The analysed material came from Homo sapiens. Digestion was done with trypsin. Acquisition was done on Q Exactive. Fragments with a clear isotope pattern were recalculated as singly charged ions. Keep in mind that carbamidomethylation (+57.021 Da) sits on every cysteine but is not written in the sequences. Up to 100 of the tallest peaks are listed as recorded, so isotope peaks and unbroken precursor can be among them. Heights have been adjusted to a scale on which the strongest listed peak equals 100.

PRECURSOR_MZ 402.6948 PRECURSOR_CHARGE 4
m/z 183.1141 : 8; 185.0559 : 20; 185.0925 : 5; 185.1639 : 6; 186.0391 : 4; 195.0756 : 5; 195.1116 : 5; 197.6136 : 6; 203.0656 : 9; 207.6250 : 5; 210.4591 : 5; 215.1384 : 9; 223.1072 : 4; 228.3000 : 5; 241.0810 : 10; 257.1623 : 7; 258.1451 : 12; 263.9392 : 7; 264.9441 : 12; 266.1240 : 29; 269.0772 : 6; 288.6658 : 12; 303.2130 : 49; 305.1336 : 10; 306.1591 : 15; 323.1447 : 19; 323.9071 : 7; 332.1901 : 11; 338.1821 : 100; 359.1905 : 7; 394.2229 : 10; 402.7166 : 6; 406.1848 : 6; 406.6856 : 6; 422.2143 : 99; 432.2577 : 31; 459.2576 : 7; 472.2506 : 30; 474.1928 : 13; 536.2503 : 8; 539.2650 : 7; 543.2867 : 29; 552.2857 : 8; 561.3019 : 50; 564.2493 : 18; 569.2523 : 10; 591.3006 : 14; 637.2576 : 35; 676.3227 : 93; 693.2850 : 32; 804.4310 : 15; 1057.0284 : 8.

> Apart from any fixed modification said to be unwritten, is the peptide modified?
Yes. Modification entry: oxidation on M2.

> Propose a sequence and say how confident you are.
VM(+15.99)EEEGLKDEEKR
P(correct): 0.99

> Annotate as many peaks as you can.
303.2130,y2 +KR
432.2577,y3 +E
561.3019,y4 +E
676.3227,y5 +D
804.4310,y6 +K
459.2576,y7(2+) +L
552.2857,y9(2+) +EG
207.6250,y3-18(2+)
543.2867,y4-18
183.1141,b2-64

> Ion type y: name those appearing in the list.
y2, y3, y4, y5, y6, y7 and y9.